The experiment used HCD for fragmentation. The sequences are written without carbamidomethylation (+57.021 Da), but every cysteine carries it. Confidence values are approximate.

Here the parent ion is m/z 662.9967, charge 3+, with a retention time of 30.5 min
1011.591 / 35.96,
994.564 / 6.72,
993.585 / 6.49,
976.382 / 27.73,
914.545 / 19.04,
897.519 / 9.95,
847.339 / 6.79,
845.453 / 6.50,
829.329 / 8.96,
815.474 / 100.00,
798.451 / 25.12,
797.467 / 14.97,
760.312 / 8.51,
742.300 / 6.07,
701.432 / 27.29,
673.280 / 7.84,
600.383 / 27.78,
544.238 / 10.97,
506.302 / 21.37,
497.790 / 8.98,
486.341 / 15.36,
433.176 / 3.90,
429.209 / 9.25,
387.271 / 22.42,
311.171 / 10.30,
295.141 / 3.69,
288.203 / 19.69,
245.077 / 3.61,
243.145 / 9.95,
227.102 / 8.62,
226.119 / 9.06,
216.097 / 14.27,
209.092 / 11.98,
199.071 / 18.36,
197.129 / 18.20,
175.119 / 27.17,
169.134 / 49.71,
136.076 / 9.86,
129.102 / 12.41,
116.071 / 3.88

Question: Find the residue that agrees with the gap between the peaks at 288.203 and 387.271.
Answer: Observed 99.068, residue mass 99.068, matched to valine (V).

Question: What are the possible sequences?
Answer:
1. NKADDESSEPVNTNVVLR | 0.98

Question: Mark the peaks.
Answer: 169.134 (internal PV-CO) | 175.119 (y1) | 197.129 (internal PV) | 209.092 (internal EP-H2O) | 216.097 (internal NT) | 226.119 (b2-NH3) | 227.102 (internal EP) | 243.145 (b2) | 245.077 (internal DE) | 288.203 (y2) | 311.171 (internal PVN) | 387.271 (y3) | 429.209 (b4) | 486.341 (y4) | 497.790 (y9-NH3++) | 506.302 (y9++) | 544.238 (b5) | 600.383 (y5) | 673.280 (b6) | 701.432 (y6) | 742.300 (b7-H2O) | 760.312 (b7) | 797.467 (y7-H2O) | 798.451 (y7-NH3) | 815.474 (y7) | 829.329 (b8-H2O) | 847.339 (b8) | 897.519 (y8-NH3) | 914.545 (y8) | 976.382 (b9) | 993.585 (y9-H2O) | 994.564 (y9-NH3) | 1011.591 (y9)

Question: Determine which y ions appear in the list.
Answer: y1, y2, y3, y4, y5, y6, y7, y8 and y9.

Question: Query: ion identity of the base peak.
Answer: The ion y7 accounts for m/z 815.474: the last 7 residues (NTNVVLR), charge 1+.